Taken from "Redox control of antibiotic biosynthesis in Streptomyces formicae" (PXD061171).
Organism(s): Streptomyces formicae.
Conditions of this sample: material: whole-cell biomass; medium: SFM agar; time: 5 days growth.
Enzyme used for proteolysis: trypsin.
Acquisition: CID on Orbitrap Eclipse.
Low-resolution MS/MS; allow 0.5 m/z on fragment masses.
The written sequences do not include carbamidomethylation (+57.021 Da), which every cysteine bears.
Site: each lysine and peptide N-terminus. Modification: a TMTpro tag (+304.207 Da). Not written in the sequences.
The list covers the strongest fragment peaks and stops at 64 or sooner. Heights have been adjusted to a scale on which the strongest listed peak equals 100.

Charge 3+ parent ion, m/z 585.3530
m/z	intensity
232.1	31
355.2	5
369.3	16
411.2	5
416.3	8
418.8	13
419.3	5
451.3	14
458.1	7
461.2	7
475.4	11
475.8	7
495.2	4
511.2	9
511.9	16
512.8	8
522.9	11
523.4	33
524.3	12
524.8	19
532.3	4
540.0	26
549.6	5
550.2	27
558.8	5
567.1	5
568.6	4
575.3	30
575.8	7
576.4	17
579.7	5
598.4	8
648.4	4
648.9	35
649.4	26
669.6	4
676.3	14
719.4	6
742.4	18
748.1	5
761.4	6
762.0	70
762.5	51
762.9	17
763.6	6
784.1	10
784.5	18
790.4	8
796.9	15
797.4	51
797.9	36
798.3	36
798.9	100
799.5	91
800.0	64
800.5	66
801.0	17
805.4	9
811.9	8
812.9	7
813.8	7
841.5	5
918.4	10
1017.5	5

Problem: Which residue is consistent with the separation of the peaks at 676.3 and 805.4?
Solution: Here the gap is 129.1, a match for glutamate (E) with its residue mass of 129.0.

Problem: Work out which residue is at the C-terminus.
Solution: Arginine (R).

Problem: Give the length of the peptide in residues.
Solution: It contains 10 residues.

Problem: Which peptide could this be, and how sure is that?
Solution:
* KVLEAFPEGR | 99%

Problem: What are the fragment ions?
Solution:
232.1	y2
369.3	b1++
418.8	b2++
458.1	y4
475.4	b3++
540.0	b4++
575.3	b5++
648.9	b6++
676.3	y6
762.0	b8++
805.4	y7
918.4	y8
1017.5	y9

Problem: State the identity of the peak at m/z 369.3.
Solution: m/z 369.3: b1++, the first residue (K), charge 2+.

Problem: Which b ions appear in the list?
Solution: b1, b2, b3, b4, b5, b6 and b8.

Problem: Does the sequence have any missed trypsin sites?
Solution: Yes, 1; the enzyme did not cut after K1.

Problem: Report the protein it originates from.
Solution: Phosphoenolpyruvate-protein phosphotransferase (KY5_1120, A0A291Q3P3), residues 312 to 321 (shared; other genes: 1).